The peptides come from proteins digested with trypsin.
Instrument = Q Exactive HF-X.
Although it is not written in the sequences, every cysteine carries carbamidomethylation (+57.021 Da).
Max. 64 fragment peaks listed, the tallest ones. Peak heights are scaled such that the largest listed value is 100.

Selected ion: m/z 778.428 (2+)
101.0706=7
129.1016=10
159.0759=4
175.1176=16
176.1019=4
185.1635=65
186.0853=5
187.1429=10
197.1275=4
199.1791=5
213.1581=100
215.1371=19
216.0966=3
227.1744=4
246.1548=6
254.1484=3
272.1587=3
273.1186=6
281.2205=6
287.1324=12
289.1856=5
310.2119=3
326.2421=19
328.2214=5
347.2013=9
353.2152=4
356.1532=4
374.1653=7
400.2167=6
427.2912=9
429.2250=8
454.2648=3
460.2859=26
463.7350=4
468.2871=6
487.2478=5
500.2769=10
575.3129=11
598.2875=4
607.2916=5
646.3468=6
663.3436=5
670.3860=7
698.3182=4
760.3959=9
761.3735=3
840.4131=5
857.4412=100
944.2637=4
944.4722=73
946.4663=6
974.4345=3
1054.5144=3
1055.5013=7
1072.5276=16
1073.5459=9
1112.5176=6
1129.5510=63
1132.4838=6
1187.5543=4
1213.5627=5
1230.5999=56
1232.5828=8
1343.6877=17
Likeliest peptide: VLLTGQSPNADLTAR [confident]
Formula: C66H114N20O23
Bond coverage: 13 of 14
Measured neutral mass: 1554.841 Da
Residues whose order the peaks leave open: V1-L2
Identified fragments: 101.0706 is imm Q; 159.0759 is int(TG); 175.1176 is y1; 185.1635 is a2; 186.0853 is int(GQ); 187.1429 is int(LT-CO); 197.1275 is int(LT-H2O); 199.1791 is int(LL-CO); 213.1581 is b2; 215.1371 is int(LT); 216.0966 is int(QS); 227.1744 is int(LL); 246.1548 is y2; 254.1484 is int(LTG-H2O); 272.1587 is int(LTG); 273.1186 is int(GQS); 287.1324 is int(TGQ); 310.2119 is int(LLT-H2O); 326.2421 is b3; 328.2214 is int(LLT); 347.2013 is y3; 374.1653 is int(TGQS); 400.2167 is int(LTGQ); 427.2912 is b4; 429.2250 is y8++; 460.2859 is y4; 463.7350 is y9-H2O++; 575.3129 is y5; 607.2916 is y12-NH3++; 646.3468 is y6; 663.3436 is y13-H2O++; 760.3959 is y7; 840.4131 is y8-NH3; 857.4412 is y8; 944.4722 is y9; 1054.5144 is y10-H2O; 1055.5013 is y10-NH3; 1072.5276 is y10; 1112.5176 is y11-NH3; 1129.5510 is y11; 1213.5627 is y12-NH3; 1230.5999 is y12; 1343.6877 is y13